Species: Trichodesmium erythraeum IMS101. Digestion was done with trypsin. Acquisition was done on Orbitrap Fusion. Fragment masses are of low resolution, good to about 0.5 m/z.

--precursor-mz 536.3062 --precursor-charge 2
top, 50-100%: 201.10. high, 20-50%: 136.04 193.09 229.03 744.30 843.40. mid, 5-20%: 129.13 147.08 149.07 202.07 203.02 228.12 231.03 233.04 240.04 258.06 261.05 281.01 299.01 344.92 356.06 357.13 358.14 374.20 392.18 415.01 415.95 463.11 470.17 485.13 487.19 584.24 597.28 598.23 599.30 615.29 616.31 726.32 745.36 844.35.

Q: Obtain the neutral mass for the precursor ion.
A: 1070.598 Da, from (m/z − 1.00728) × 2.

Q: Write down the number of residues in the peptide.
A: Residues: 9.

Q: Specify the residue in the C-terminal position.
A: Lysine [K].

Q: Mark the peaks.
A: y1 (147.08) | y3 (374.20) | y4 (487.19) | y5 (615.29) | y6 (744.30) | y7 (843.40) | b2 (229.03) | y3-H2O (356.06) | y3-NH3 (357.13) | y4-NH3 (470.17) | y5-H2O (597.28) | y5-NH3 (598.23) | y6-H2O (726.32) | a2 (201.10) | y3-NH3 isotope (358.14) | y5-NH3 isotope (599.30) | y5 isotope (616.31) | y6 isotope (745.36) | y7 isotope (844.35)

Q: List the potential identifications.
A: DIVEQINIK
Estimated probability: 99%